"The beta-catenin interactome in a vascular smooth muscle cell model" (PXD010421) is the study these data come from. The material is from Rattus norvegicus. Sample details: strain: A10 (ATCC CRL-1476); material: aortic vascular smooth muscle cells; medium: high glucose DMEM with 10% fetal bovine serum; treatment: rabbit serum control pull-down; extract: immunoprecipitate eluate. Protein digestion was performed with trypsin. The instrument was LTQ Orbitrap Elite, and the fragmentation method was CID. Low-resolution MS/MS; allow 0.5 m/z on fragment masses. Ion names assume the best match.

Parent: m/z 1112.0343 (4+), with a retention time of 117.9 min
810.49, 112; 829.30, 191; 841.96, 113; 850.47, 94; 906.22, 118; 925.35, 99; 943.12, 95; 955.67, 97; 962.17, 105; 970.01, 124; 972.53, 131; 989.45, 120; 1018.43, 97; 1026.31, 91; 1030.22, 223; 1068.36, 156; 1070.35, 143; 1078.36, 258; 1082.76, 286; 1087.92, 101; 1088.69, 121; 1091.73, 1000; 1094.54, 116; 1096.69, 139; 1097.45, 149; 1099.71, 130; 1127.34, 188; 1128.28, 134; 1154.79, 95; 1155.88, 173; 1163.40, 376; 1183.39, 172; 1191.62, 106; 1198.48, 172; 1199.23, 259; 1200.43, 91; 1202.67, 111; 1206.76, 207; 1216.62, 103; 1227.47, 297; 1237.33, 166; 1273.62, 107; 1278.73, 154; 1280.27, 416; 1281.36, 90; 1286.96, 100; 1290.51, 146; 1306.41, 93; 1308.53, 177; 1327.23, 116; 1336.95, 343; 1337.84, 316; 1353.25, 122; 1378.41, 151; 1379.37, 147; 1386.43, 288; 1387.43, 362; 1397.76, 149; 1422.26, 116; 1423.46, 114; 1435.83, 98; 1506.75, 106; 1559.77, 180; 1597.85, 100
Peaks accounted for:
y13: 1435.83
y14 +A: 1506.75
y20^2: 1127.34
y24^2: 1336.95
y25^2 +V: 1386.43
b8: 989.45
b21^2: 1154.79
Candidate: (cam)-QALVEFEDVLGAC(cam)NAVNYAADNQIYIAGHPAFVNYSTSQK
Posterior probability: 0.30
Next best: nothing close